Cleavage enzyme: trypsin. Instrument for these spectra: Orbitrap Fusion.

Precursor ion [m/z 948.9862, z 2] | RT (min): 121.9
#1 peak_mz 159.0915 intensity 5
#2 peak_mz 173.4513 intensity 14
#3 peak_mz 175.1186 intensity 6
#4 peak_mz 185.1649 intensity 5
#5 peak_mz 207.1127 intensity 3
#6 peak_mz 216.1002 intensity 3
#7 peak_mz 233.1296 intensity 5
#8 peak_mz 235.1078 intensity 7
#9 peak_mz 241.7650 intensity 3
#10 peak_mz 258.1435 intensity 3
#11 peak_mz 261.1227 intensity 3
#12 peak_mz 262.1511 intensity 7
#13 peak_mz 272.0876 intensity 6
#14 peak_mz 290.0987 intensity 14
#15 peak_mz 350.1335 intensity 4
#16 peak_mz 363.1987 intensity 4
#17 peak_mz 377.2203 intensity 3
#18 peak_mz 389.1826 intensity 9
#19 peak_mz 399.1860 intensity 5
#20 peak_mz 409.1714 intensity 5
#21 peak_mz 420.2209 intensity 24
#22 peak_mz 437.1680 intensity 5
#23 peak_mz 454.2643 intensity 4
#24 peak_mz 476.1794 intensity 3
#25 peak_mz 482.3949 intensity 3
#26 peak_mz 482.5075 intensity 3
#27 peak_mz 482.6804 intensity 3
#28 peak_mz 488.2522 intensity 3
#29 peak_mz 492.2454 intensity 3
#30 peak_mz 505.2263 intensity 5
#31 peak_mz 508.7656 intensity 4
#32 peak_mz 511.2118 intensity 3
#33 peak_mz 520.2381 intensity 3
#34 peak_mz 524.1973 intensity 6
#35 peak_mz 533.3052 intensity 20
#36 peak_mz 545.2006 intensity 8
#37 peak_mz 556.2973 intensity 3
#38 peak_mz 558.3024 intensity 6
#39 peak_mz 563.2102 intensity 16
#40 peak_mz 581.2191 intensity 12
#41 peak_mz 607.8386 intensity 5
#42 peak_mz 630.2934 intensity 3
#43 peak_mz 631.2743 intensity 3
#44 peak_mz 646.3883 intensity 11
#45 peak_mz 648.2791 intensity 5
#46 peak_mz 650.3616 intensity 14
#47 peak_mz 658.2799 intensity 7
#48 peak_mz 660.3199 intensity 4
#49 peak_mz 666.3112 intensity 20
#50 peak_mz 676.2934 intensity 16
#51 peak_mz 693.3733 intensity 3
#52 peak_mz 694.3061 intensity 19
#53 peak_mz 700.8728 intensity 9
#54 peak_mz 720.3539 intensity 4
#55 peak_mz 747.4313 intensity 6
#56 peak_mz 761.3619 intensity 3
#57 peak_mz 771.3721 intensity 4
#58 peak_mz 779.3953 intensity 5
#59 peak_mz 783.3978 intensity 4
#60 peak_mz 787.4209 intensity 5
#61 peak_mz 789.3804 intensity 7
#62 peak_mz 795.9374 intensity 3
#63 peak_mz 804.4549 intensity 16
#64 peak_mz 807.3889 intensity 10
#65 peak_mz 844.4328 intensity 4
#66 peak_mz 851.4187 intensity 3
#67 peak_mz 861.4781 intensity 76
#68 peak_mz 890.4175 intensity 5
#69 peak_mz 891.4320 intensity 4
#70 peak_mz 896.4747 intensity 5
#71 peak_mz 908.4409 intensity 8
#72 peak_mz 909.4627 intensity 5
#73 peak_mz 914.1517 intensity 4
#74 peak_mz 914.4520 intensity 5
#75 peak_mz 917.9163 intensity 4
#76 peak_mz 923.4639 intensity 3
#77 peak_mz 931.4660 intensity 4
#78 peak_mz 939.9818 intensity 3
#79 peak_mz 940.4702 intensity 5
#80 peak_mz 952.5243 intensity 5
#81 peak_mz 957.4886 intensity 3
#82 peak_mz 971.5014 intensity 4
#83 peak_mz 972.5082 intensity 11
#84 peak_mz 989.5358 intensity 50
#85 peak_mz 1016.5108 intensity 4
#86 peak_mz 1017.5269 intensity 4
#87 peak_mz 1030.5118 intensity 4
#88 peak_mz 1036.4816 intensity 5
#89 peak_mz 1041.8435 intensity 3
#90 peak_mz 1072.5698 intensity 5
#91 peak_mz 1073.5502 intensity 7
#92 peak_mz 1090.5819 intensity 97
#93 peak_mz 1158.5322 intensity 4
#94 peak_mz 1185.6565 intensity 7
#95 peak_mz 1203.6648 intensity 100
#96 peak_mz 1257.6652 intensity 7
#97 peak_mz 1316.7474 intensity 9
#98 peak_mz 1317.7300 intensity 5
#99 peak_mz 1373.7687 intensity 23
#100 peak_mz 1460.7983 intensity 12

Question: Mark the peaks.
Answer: 175.1186 -> y1 | 207.1127 -> internal FS-CO | 235.1078 -> internal FS | 258.1435 -> internal SGI | 262.1511 -> y2 | 272.0876 -> b3-H2O | 290.0987 -> b3 | 350.1335 -> internal SDF | 363.1987 -> y3 | 409.1714 -> a4 | 420.2209 -> y4 | 437.1680 -> b4 | 524.1973 -> b5 | 533.3052 -> y5 | 563.2102 -> b6-H2O | 581.2191 -> b6 | 646.3883 -> y6 | 650.3616 -> y13-NH3++ | 666.3112 -> a7 | 676.2934 -> b7-H2O | 694.3061 -> b7 | 747.4313 -> y7 | 779.3953 -> a8 | 787.4209 -> y8-NH3 | 789.3804 -> b8-H2O | 795.9374 -> y16-NH3++ | 804.4549 -> y8 | 807.3889 -> b8 | 861.4781 -> y9 | 890.4175 -> b9-H2O | 896.4747 -> y18-H2O++ | 908.4409 -> b9 | 939.9818 -> precursor-H2O++ | 940.4702 -> precursor-NH3++ | 972.5082 -> y10-NH3 | 989.5358 -> y10 | 1036.4816 -> b10 | 1072.5698 -> y11-H2O | 1073.5502 -> y11-NH3 | 1090.5819 -> y11 | 1185.6565 -> y12-H2O | 1203.6648 -> y12 | 1316.7474 -> y13 | 1373.7687 -> y14 | 1460.7983 -> y15

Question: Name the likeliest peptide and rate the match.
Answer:
#1 SSDFSGILTQGGTILGTSR - 99%

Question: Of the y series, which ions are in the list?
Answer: y1, y2, y3, y4, y5, y6, y7, y8, y9, y10, y11, y12, y13, y14 and y15.

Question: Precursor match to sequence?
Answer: Calculation gives m/z 948.9867, hence an error of -0.5 ppm.

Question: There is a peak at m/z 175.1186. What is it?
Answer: For m/z 175.1186, the assignment is y1: the last residue (R), charge 1+.